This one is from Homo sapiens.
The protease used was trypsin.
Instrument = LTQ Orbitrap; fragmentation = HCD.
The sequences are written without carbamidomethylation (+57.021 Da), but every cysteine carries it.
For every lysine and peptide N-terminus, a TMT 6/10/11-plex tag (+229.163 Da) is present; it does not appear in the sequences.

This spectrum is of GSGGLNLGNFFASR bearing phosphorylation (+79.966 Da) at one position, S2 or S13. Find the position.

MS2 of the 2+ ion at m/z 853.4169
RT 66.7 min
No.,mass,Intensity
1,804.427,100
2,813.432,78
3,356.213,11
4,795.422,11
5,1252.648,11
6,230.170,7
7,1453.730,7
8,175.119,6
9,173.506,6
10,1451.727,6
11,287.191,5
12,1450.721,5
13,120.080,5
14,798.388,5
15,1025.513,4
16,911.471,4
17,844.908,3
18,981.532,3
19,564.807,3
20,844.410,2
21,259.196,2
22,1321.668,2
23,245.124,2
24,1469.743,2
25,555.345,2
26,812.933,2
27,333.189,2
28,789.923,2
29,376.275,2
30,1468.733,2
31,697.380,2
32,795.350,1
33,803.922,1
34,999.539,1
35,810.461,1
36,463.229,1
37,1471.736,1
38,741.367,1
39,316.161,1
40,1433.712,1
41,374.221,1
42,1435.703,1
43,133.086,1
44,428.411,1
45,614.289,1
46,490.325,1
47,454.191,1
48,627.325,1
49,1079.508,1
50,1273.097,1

The observation of y7 at 798.388, y9 at 1025.513 and y12 at 1252.648 is consistent with S2 and inconsistent with S13. The position is S2, as in GS[Phospho]GGLNLGNFFASR.

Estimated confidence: near certain, 99%
Annotated peaks:
* 120.080 = immonium F
* 175.119 = y1
* 230.170 = intact tag
* 245.124 = y2-NH3
* 259.196 = a1
* 287.191 = b1
* 316.161 = y3-NH3
* 333.189 = y3
* 356.213 = b2-H3PO4
* 454.191 = b2
* 463.229 = y4-NH3
* 627.325 = y5
* 697.380 = b6-H3PO4
* 741.367 = y6
* 795.350 = b6
* 798.388 = y7
* 804.427 = precursor-H3PO4^2+
* 810.461 = b7-H3PO4
* 844.410 = precursor-H2O^2+
* 844.908 = precursor-NH3^2+
* 911.471 = y8
* 981.532 = b9-H3PO4
* 1025.513 = y9
* 1079.508 = b9
* 1252.648 = y12
* 1321.668 = y13-H3PO4